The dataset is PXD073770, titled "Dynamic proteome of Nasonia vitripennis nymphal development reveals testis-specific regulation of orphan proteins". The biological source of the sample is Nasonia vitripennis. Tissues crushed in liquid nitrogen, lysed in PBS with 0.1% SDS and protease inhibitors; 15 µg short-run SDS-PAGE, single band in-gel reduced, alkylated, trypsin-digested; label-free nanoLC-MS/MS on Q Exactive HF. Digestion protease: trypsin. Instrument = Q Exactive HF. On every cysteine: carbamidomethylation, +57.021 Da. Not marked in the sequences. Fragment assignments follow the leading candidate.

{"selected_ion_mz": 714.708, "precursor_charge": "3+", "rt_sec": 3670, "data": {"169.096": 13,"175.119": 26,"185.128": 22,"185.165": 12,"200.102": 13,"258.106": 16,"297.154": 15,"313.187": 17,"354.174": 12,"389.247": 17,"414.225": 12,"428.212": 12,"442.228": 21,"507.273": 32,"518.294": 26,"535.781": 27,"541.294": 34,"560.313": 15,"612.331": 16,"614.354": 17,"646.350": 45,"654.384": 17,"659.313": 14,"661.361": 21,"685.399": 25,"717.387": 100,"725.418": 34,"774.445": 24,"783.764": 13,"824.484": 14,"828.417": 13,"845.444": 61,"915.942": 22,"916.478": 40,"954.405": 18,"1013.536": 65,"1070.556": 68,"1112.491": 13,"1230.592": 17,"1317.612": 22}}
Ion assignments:
- 175.12: y1
- 560.31: y5
- 661.36: y6
- 774.45: y7
- 954.41: b8
Candidate: LHTENCAQISTILTGQSLR [fairly confident, 90%]
Mods: only the fixed ones
Theoretical neutral mass: 2141.0899 Da
From protein: COMM domain-containing protein 4 (A0A7M7G8S8)
Protein's organism: Nasonia vitripennis
Measured neutral mass: 2141.102 Da